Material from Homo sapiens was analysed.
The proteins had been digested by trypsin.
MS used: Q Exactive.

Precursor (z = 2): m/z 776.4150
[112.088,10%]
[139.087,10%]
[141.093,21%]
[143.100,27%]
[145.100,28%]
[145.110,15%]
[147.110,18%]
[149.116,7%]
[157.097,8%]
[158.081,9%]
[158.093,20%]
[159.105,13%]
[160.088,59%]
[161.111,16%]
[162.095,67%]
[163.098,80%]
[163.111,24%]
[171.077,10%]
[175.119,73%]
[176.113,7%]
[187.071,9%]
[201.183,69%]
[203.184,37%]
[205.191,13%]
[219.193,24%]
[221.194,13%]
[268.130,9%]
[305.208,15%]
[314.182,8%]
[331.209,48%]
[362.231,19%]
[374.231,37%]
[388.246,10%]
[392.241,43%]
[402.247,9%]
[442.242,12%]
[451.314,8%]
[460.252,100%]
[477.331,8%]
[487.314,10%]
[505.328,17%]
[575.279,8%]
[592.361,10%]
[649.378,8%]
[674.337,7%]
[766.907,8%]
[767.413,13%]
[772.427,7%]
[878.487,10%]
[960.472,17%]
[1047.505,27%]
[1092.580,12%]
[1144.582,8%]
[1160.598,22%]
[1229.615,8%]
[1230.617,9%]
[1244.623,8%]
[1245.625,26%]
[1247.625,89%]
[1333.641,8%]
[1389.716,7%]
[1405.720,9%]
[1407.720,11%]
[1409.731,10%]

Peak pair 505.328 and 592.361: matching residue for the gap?
Gap of 87.033 observed, consistent with residue mass 87.032 for serine (S).

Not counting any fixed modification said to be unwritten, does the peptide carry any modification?
Yep: an iTRAQ 8-plex tag on the N-terminus.

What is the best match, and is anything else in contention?
(+304.21)-SLSGTQVDEGVR
Chance of being right: 99%

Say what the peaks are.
{"imm R-NH3": 112.088, "y1-NH3": 158.093, "y1": 175.119, "y3-NH3": 314.182, "y3": 331.209, "b1": 392.241, "y4-H2O": 442.242, "y4": 460.252, "a2": 477.331, "b2-H2O": 487.314, "b2": 505.328, "y5": 575.279, "b3": 592.361, "b4": 649.378, "y6": 674.337, "precursor-H2O++": 767.413, "b6": 878.487, "y9": 960.472, "y10": 1047.505, "b8": 1092.580, "y11": 1160.598}

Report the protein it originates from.
Dihydropyrimidinase-related protein 3 (DPYSL3, Q14195), residues 539 to 550.